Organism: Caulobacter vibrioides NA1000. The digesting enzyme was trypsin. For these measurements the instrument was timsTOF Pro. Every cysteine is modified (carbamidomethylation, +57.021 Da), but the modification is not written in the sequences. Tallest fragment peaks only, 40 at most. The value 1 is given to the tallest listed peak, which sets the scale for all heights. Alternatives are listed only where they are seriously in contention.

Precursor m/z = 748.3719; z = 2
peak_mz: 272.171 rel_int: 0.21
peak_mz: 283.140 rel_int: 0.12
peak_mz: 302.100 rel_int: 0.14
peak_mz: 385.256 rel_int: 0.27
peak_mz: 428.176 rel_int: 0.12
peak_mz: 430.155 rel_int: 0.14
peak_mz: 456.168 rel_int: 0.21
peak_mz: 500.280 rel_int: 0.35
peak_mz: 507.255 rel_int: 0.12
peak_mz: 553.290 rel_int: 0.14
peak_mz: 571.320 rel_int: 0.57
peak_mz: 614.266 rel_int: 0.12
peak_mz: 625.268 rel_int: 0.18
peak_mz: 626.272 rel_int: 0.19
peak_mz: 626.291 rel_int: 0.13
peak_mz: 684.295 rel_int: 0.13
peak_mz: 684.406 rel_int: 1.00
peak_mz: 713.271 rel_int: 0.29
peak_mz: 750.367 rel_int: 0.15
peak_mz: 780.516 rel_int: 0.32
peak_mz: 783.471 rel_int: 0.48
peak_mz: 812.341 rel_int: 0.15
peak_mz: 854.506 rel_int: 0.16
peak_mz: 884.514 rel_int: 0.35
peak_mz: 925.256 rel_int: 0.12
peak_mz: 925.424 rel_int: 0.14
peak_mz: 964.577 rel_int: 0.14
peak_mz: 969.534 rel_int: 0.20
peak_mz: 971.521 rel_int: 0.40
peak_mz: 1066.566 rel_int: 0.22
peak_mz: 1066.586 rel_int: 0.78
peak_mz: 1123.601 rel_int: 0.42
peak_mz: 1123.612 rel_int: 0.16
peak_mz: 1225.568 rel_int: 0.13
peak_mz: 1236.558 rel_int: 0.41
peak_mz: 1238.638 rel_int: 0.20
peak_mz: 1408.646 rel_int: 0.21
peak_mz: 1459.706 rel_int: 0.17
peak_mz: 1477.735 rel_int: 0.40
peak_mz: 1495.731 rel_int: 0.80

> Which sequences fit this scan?
GEADGPDAVLADIPR (very strong)

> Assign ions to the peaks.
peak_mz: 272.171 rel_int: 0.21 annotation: y2
peak_mz: 283.140 rel_int: 0.12 annotation: ?
peak_mz: 302.100 rel_int: 0.14 annotation: ?
peak_mz: 385.256 rel_int: 0.27 annotation: y3
peak_mz: 428.176 rel_int: 0.12 annotation: ?
peak_mz: 430.155 rel_int: 0.14 annotation: b5
peak_mz: 456.168 rel_int: 0.21 annotation: ?
peak_mz: 500.280 rel_int: 0.35 annotation: y4
peak_mz: 507.255 rel_int: 0.12 annotation: ?
peak_mz: 553.290 rel_int: 0.14 annotation: ?
peak_mz: 571.320 rel_int: 0.57 annotation: y5
peak_mz: 614.266 rel_int: 0.12 annotation: ?
peak_mz: 625.268 rel_int: 0.18 annotation: ?
peak_mz: 626.272 rel_int: 0.19 annotation: ?
peak_mz: 626.291 rel_int: 0.13 annotation: ?
peak_mz: 684.295 rel_int: 0.13 annotation: ?
peak_mz: 684.406 rel_int: 1.00 annotation: y6
peak_mz: 713.271 rel_int: 0.29 annotation: b8
peak_mz: 750.367 rel_int: 0.15 annotation: ?
peak_mz: 780.516 rel_int: 0.32 annotation: ?
peak_mz: 783.471 rel_int: 0.48 annotation: y7
peak_mz: 812.341 rel_int: 0.15 annotation: b9
peak_mz: 854.506 rel_int: 0.16 annotation: y8
peak_mz: 884.514 rel_int: 0.35 annotation: ?
peak_mz: 925.256 rel_int: 0.12 annotation: ?
peak_mz: 925.424 rel_int: 0.14 annotation: b10
peak_mz: 964.577 rel_int: 0.14 annotation: ?
peak_mz: 969.534 rel_int: 0.20 annotation: y9
peak_mz: 971.521 rel_int: 0.40 annotation: ?
peak_mz: 1066.566 rel_int: 0.22 annotation: ?
peak_mz: 1066.586 rel_int: 0.78 annotation: y10
peak_mz: 1123.601 rel_int: 0.42 annotation: ?
peak_mz: 1123.612 rel_int: 0.16 annotation: y11
peak_mz: 1225.568 rel_int: 0.13 annotation: ?
peak_mz: 1236.558 rel_int: 0.41 annotation: ?
peak_mz: 1238.638 rel_int: 0.20 annotation: y12
peak_mz: 1408.646 rel_int: 0.21 annotation: ?
peak_mz: 1459.706 rel_int: 0.17 annotation: ?
peak_mz: 1477.735 rel_int: 0.40 annotation: ?
peak_mz: 1495.731 rel_int: 0.80 annotation: parent

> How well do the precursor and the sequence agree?
Calc. m/z 748.3730, error -1.5 ppm.

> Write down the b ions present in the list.
b5, b8, b9 and b10.